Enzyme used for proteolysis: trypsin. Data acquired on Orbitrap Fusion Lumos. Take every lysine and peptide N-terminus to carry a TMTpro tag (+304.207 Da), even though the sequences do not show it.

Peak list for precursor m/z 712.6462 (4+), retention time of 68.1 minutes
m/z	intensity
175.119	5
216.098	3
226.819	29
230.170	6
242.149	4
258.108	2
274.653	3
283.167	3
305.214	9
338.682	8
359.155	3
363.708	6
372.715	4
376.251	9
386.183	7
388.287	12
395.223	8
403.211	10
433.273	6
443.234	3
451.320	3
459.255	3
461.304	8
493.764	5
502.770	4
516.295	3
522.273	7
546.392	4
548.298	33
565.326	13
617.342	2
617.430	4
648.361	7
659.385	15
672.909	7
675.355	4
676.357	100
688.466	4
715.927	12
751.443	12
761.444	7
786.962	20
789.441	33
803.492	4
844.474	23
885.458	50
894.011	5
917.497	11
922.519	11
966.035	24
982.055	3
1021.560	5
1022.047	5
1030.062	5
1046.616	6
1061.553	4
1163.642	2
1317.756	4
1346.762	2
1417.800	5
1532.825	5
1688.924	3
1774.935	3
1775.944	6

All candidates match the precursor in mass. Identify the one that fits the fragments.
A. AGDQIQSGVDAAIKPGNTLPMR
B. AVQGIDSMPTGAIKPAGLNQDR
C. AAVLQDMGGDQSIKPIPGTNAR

A, which is AGDQIQSGVDAAIKPGNTLPMR. Counting the matched b and y ions gives 24 for A, 2 for B and 2 for C.

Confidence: near certain, 99%
Annotated peaks: 175.119: y1, 216.098: internal QS, 242.149: internal QI, 258.108: internal DAA, 305.214: whole tag, 359.155: internal SGVD, 376.251: b1, 386.183: y3-NH3, 403.211: y3, 433.273: b2, 443.234: y8 2+, 516.295: y4, 546.392: internal IK, 548.298: b3, 617.342: y5, 617.430: internal AIK, 648.361: a4, 659.385: y9 2+, 676.357: b4, 688.466: internal AAIK, 715.927: y10 2+, 751.443: y11 2+, 761.444: a5, 786.962: y12 2+, 789.441: b5, 844.474: y13 2+, 885.458: y8, 894.011: y14 2+, 917.497: b6, 922.519: y15 2+, 966.035: y16 2+, 982.055: b14 2+, 1030.062: y17 2+, 1061.553: b8, 1317.756: y9